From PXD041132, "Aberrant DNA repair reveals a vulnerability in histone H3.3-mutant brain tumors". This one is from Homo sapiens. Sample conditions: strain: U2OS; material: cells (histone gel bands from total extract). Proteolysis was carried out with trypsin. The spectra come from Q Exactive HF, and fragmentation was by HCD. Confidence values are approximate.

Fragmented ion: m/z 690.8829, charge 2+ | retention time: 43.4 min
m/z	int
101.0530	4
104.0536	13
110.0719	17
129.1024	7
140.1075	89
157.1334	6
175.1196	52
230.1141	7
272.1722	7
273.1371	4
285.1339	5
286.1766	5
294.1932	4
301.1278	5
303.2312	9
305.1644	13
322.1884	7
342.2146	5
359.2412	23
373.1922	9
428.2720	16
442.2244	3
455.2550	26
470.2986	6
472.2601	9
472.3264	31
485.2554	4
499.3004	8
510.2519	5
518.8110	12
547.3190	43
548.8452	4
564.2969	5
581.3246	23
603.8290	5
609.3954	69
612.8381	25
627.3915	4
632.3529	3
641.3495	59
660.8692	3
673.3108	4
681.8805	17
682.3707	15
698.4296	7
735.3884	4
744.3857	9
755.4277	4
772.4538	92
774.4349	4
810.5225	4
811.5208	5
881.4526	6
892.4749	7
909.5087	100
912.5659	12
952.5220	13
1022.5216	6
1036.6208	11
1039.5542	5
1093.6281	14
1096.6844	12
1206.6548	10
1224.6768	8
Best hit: VGMK(prop)HYHLK(prop)R
Estimated confidence: 90%
PTMs: propionylation on K4 and propionylation on K9 | Precursor error: +1.2 ppm | Cleavages seen: 8 of 9 | From protein: Large ribosomal subunit protein uL15 (RPL27A, P46776)
Peaks accounted for:
ion	m/z
imm. M	104.0536
imm. H	110.0719
a2	129.1024
y1	175.1196
internal K(prop)H-28	294.1932
b5^2	305.1644
internal K(prop)H	322.1884
y2-17	342.2146
y2	359.2412
internal GMK(prop)	373.1922
y6^2	455.2550
b4	472.2601
y3	472.3264
internal K(prop)HY	485.2554
internal GMK(prop)H	510.2519
y7^2	547.3190
b9^2	603.8290
y8^2	612.8381
y9^2	641.3495
prec-18^2	681.8805
prec-17^2	682.3707
y5-17	755.4277
y5	772.4538
y6-17	892.4749
y6	909.5087
b8	1022.5216
y7	1093.6281
b9	1206.6548
y8	1224.6768